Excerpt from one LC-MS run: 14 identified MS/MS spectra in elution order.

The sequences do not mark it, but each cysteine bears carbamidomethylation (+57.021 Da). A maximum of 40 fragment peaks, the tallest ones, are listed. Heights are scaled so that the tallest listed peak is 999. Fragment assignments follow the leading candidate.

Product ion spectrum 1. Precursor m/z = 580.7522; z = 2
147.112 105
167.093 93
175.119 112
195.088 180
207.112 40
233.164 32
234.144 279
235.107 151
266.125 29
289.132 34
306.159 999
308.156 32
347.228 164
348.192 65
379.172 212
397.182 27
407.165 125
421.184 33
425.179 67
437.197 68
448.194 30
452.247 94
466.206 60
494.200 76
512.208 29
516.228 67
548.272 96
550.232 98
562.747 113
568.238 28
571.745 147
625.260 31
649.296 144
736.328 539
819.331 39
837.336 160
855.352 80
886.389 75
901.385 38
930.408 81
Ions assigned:
175.119 y1 +R
306.159 y2 +M
421.184 y3 +D
550.232 y4 +E
649.296 y5 +V
736.328 y6 +S
437.197 y7²⁺ +H
930.408 y8 +G
516.228 y9²⁺ +T
425.179 b4
512.208 b5 +S
855.352 b8 +VED
289.132 y2-NH3
407.165 b4-H2O
494.200 b5-H2O
837.336 b8-H2O
397.182 a4
571.745 prec-H2O²⁺
167.093 int(GH-CO)
195.088 int(GH)
Candidate: ETGHSVEDMR
Confidence: almost certain
Runners-up: n/a
Calculated monoisotopic mass: 1159.4928 Da; Precursor mass error: -2.5 ppm; Order not shown by the fragments: none

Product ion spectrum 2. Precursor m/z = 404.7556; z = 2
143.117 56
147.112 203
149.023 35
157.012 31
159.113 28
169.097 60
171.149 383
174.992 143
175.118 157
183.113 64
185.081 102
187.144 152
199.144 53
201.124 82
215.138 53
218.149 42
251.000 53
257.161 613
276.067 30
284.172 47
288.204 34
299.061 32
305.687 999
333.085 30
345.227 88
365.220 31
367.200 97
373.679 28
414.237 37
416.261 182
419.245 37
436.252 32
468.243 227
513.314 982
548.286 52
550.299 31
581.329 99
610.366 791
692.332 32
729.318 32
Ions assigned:
175.118 y1 +R
345.227 y3 +VA
416.261 y4 +A
513.314 y5 +P
257.161 y5²⁺
610.366 y6 +P
305.687 y6²⁺
199.144 b2 +VV
171.149 a2
169.097 int(PA)
365.220 int(VPPA)
436.252 int(PPAVA)
Candidate: VVPPAVAR
Confidence: highly likely
Runners-up: VVPPAAVR - less likely
The fragments do not clearly separate these candidates.
Calculated monoisotopic mass: 807.4967 Da; Precursor mass error: -0.0 ppm; Order not shown by the fragments: V6-A7

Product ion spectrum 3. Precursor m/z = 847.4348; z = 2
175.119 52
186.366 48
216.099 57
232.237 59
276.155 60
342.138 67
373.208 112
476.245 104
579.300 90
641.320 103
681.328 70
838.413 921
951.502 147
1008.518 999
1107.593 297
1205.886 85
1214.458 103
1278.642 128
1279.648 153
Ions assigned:
276.155 y2 +EK
579.300 y5 +TTT
838.413 y8 +GTT
951.502 y9 +I
476.245 y9²⁺
1008.518 y10 +G
1107.593 y11 +V
1278.642 y13 +GN
216.099 int(NT)
373.208 int(IGTT)
1279.648 y13+i
Candidate: ISNTGNVGIGTTTTTEK
Confidence: highly likely
Runners-up: n/a
Calculated monoisotopic mass: 1692.8530 Da; Precursor mass error: +1.2 ppm; Order not shown by the fragments: I1-T4, G5-N6, G10-T12, E16-K17

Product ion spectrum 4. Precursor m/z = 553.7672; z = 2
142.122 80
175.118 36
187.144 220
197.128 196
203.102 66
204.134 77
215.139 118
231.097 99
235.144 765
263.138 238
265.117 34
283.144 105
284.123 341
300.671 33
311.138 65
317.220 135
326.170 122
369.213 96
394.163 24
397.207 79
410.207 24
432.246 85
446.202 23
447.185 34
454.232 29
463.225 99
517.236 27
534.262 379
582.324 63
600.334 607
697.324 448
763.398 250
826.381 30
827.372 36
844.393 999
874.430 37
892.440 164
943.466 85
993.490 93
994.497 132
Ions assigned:
175.118 y1 +R
463.225 y4 +NSS
534.262 y5 +A
697.324 y6 +Y
844.393 y7 +F
943.466 y8 +V
263.138 b2 +YV
410.207 b3 +F
446.202 y4-NH3
517.236 y5-NH3
826.381 y7-H2O
827.372 b7-H2O
235.144 a2
283.144 int(FY-CO)
311.138 int(FY)
Candidate: YVFYANSSR
Confidence: almost certain
Runners-up: n/a
Calculated monoisotopic mass: 1105.5193 Da; Precursor mass error: +0.5 ppm; Order not shown by the fragments: N6-S8
Another precursor seems to contribute: ITEYPADIGK (2+), giving y2 204.134, b2 215.139, y3 317.220, y4 432.246, y6 600.334, y7 763.398, y8 892.440, y9 993.490

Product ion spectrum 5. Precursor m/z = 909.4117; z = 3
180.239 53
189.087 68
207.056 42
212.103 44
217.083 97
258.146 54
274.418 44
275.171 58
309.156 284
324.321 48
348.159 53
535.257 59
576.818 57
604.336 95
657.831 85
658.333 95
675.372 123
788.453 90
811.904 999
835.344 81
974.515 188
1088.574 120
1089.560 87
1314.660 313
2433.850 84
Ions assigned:
275.171 y2 +QK
604.336 y5 +SEI
675.372 y6 +A
788.453 y7 +I
974.515 y9 +GE
1088.574 y10 +N
1314.660 y12 +PE
657.831 y12²⁺
811.904 y15²⁺ +PPN
217.083 b2 +SE
258.146 y2-NH3
658.333 y6-NH3
189.087 a2
212.103 int(NP)
309.156 int(NPP)
Candidate: SEENNSQNSNPPNPENGEIASEIQK
Confidence: highly likely
Runners-up: n/a
Calculated monoisotopic mass: 2725.2063 Da; Precursor mass error: +2.5 ppm; Order not shown by the fragments: S1-E2, E3-N10, P11-N13, P14-E15, G17-E18, S21-I23, Q24-K25

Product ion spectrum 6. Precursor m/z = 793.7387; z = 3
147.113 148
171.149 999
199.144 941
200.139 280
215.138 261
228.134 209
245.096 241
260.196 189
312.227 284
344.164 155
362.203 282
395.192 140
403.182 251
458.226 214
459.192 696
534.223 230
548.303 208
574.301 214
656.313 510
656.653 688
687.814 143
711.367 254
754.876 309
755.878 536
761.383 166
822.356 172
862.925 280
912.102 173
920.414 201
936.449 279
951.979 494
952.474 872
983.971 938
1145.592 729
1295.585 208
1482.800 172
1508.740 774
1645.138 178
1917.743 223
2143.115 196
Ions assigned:
147.113 y1 +K
362.203 y3 +SQ
548.303 y5 +SV
711.367 y6 +Y
1145.592 y10
1508.740 y13 +PEH
754.876 y13²⁺
983.971 y17²⁺
199.144 b2 +VV
312.227 b3 +I
171.149 a2
215.138 int(IT)
245.096 int(PM[+15.9949])
344.164 int(PM[+15.9949]V)
459.192 int(PM[+15.9949]VD)
574.301 int(PEHPL)
Candidate: VVITPM[+15.9949]VDPEHPLSHYSVSQK
Confidence: highly likely
Runners-up: n/a
Calculated monoisotopic mass: 2378.1940 Da; Precursor mass error: +0.1 ppm; Order not shown by the fragments: P5-D8, P9-H11, P12-H15, S17-V18, S19-Q20

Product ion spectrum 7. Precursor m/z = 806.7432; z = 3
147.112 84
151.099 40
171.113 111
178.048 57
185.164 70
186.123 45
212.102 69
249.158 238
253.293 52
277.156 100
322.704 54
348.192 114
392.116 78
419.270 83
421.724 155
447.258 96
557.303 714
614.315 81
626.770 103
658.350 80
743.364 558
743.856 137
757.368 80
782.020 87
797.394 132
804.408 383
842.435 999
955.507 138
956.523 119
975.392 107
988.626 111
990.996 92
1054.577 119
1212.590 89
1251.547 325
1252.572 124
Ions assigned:
147.112 y1 +K
557.303 y5
658.350 y6 +T
842.435 y8 +PS
421.724 y8²⁺
955.507 y9 +L
1054.577 y10 +V
277.156 b2 +YL
348.192 b3 +A
447.258 b4 +V
1251.547 b12
249.158 a2
171.113 int(AV)
Candidate: YLAVSSQSDDNALVLPSTPGQQK
Confidence: highly likely
Runners-up: n/a
Calculated monoisotopic mass: 2417.2074 Da; Precursor mass error: +0.1 ppm; Order not shown by the fragments: Y1-L2, S5-A12, P16-S17, P19-Q22

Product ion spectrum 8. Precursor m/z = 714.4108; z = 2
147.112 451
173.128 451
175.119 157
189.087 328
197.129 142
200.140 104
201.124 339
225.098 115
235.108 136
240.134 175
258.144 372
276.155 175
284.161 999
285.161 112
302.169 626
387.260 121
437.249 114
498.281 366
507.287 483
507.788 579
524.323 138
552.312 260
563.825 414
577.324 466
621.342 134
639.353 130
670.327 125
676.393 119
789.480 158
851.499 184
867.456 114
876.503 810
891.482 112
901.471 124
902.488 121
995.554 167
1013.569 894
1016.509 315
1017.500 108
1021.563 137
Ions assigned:
147.112 y1 +K
276.155 y2 +E
577.324 y5 +STL
676.393 y6 +V
789.480 y7 +L
876.503 y8 +S
1013.569 y9 +H
507.287 y9²⁺
563.825 y10²⁺ +I
189.087 b2 +TS
302.169 b3 +L
552.312 b5 +IH
639.353 b6 +S
851.499 b8 +LV
258.144 y2-H2O
995.554 y9-H2O
498.281 y9-H2O²⁺
284.161 b3-H2O
621.342 b6-H2O
1021.563 b10-H2O
524.323 a5
173.128 int(SL-CO)
201.124 int(SL)
225.098 int(HS)
437.249 int(HSLV)
507.788 y9²⁺+i
Candidate: TSLIHSLVSTLEK
Confidence: almost certain
Runners-up: n/a
Calculated monoisotopic mass: 1426.8031 Da; Precursor mass error: +2.7 ppm; Order not shown by the fragments: T1-S2, S9-L11

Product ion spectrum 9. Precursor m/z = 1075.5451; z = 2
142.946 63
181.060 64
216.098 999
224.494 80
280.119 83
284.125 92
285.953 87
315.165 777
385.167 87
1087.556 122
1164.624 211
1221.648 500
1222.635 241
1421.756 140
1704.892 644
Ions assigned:
1164.624 y10
1221.648 y11 +G
1421.756 y13 +TV
1704.892 y16 +PAD
216.098 b2 +SQ
315.165 b3 +V
284.125 int(PAD)
Candidate: SQVMPADTVGTLYEQNGLVK
Confidence: highly likely
Runners-up: n/a
Calculated monoisotopic mass: 2149.0725 Da; Precursor mass error: +1.5 ppm; Order not shown by the fragments: S1-Q2, P5-D7, T8-V9, T11-K20

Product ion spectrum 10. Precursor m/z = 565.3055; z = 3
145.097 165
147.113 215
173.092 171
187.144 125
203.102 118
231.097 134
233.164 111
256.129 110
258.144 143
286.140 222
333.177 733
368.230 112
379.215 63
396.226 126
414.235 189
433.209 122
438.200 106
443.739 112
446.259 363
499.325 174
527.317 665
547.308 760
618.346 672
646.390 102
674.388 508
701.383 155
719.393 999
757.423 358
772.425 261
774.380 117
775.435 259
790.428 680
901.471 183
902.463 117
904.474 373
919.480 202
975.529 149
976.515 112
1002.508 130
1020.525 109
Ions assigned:
147.113 y1 +K
333.177 y3 +GE
446.259 y4 +I
547.308 y5 +T
618.346 y6 +A
719.393 y7 +T
790.428 y8 +A
919.480 y9 +E
1020.525 y10 +T
414.235 b4
527.317 b5 +L
674.388 b6 +F
775.435 b7 +T
904.474 b8 +E
258.144 y2-H2O
701.383 y7-H2O
772.425 y8-H2O
901.471 y9-H2O
1002.508 y10-H2O
396.226 b4-H2O
757.423 b7-H2O
379.215 b7-H2O²⁺
443.739 b8-H2O²⁺
499.325 a5
646.390 a6
145.097 int(AT-CO)
173.092 int(AT)
203.102 int(TE-CO)
231.097 int(TE)
286.140 int(LGD)
433.209 int(GDLF)
Candidate: KLGDLFTEATATIGEK
Confidence: almost certain
Runners-up: n/a
Calculated monoisotopic mass: 1692.8934 Da; Precursor mass error: +0.7 ppm; Order not shown by the fragments: K1-D4, G14-E15

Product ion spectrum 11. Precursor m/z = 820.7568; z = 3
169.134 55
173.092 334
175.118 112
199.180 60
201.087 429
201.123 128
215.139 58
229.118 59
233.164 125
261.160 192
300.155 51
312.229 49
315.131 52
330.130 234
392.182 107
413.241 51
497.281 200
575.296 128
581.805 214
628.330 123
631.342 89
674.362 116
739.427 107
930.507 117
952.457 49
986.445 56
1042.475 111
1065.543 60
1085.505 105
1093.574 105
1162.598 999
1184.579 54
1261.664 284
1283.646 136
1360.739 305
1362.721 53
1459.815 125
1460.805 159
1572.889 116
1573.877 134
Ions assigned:
175.118 y1 +R
497.281 y4 +PPQ
739.427 y6 +NK
1065.543 y8 +YY
1162.598 y9 +P
581.805 y9²⁺
1261.664 y10 +V
631.342 y10²⁺
1360.739 y11 +V
1459.815 y12 +V
1572.889 y13 +L
201.087 b2 +AE
330.130 b3 +E
173.092 a2
300.155 int(DAI)
312.229 int(LVV)
315.131 int(GADA)
413.241 int(DAIL)
Candidate: AEEMGADAILVVVPYYNKPPQR
Confidence: almost certain
Runners-up: n/a
Calculated monoisotopic mass: 2459.2519 Da; Precursor mass error: -1.3 ppm; Order not shown by the fragments: A1-E2, M4-I9, N17-K18, P19-Q21

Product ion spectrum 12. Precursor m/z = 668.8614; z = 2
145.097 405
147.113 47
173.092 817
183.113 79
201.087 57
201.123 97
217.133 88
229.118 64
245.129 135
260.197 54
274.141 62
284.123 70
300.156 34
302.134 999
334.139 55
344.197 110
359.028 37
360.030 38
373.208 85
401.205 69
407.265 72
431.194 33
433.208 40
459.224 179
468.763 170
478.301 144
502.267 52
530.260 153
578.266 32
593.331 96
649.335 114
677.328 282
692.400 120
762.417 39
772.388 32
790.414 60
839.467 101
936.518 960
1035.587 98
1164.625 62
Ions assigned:
147.113 y1 +K
260.197 y2 +I
407.265 y3 +F
478.301 y4 +A
593.331 y5 +D
692.400 y6 +V
839.467 y7 +F
936.518 y8 +P
468.763 y8²⁺
1035.587 y9 +V
1164.625 y10 +E
173.092 b2 +TA
302.134 b3 +E
401.205 b4 +V
284.123 b3-H2O
145.097 a2
274.141 a3
373.208 a4
201.087 int(AE)
201.123 int(EV-CO)
217.133 int(PF-CO)
229.118 int(EV)
245.129 int(PF)
300.156 int(AEV)
334.139 int(DAF)
344.197 int(VPF)
433.208 int(FVDA)
459.224 int(PFVD)
530.260 int(PFVDA)
677.328 int(PFVDAF)
Candidate: TAEVPFVDAFIK
Confidence: almost certain
Runners-up: n/a
Calculated monoisotopic mass: 1335.7075 Da; Precursor mass error: +0.6 ppm; Order not shown by the fragments: T1-A2

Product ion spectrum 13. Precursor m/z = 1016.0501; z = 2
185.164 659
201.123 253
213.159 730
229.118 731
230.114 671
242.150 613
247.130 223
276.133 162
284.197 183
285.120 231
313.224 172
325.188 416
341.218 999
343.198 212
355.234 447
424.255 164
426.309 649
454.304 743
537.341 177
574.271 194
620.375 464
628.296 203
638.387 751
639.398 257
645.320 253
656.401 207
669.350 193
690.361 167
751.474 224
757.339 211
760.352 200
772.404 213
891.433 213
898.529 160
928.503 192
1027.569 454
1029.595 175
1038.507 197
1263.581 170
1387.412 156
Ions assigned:
247.130 y2 +DI
891.433 y8
213.159 b2 +VL
284.197 b3 +A
341.218 b4 +G
454.304 b5 +I
656.401 b7 +TT
898.529 b9 +IE
1027.569 b10 +E
229.118 y2-H2O
537.341 b6-H2O
638.387 b7-H2O
751.474 b8-H2O
185.164 a2
313.224 a4
426.309 a5
230.114 int(TQ)
242.150 int(QL)
325.188 int(TQL-H2O)
343.198 int(TQL)
355.234 int(LAGI)
Candidate: VLAGITTIEELTSNTQLDI
Confidence: almost certain
Runners-up: n/a
Calculated monoisotopic mass: 2030.0783 Da; Precursor mass error: +3.6 ppm; Order not shown by the fragments: V1-L2, I8-E9, T12-L17, D18-I19

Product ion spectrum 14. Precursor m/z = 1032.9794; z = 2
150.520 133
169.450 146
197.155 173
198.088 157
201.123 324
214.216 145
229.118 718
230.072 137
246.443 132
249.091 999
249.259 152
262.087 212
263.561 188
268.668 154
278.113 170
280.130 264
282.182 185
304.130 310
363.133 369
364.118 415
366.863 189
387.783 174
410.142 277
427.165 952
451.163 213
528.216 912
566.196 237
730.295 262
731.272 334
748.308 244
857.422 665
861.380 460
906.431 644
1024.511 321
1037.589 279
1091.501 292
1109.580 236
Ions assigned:
280.130 y2 +NF
427.165 y3 +M[+15.9949]
528.216 y4 +T
748.308 y6 +GY
861.380 y7 +I
229.118 b2 +DL
906.431 b9
1091.501 b11 +QG
410.142 y3-NH3
730.295 y6-H2O
731.272 y6-NH3
201.123 a2
249.091 int(TM[+15.9949])
262.087 int(M[+15.9949]N)
363.133 int(TM[+15.9949]N)
Candidate: DLATTM[+15.9949]SGIQGLIGYTM[+15.9949]NF
Confidence: highly likely
Runners-up: n/a
Calculated monoisotopic mass: 2063.9544 Da; Precursor mass error: -4.9 ppm; Order not shown by the fragments: D1-L2, A3-I9, Q10-G11, G14-Y15, N18-F19

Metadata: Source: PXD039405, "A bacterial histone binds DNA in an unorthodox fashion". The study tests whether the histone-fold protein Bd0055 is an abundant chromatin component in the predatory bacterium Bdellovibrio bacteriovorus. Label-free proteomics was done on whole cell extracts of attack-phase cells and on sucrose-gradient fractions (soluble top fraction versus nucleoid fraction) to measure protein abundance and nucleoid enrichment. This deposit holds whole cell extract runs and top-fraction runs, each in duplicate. Sample details: organism: Bdellovibrio bacteriovorus; material: cells; extract: whole cell extract; method: Q Exactive, HCD, 120 min gradient. Digested with trypsin. Method used for fragmentation: HCD.